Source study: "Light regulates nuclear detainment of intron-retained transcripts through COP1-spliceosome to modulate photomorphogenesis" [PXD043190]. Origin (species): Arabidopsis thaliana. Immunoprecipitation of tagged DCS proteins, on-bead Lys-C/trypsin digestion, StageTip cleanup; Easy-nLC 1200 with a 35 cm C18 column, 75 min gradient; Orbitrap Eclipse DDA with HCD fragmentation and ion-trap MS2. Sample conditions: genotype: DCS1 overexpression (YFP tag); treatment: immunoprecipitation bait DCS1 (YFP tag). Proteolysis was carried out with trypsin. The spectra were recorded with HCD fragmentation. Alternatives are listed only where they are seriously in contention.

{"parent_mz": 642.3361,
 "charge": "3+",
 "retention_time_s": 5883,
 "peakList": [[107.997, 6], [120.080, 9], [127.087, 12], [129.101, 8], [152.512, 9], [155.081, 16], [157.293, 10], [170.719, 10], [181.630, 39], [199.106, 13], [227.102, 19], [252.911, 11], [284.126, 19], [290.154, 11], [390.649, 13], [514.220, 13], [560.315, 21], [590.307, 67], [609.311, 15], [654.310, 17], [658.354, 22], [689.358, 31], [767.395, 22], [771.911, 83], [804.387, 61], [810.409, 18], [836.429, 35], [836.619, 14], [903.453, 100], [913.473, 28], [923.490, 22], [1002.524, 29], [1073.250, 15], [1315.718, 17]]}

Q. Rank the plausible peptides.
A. VGPEGGLAELVVDEAEGRK [99%]

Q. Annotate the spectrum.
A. 127.087 -> internal-GP-CO, 129.101 -> a2, 155.081 -> internal-GP, 227.102 -> internal-PE, 284.126 -> internal-GPE, 560.315 -> y5, 590.307 -> y17^3, 658.354 -> y12^2, 689.358 -> y6, 771.911 -> y15^2, 804.387 -> y7, 810.409 -> b9, 836.429 -> y16^2, 903.453 -> y8, 913.473 -> y18^2, 923.490 -> b10, 1002.524 -> y9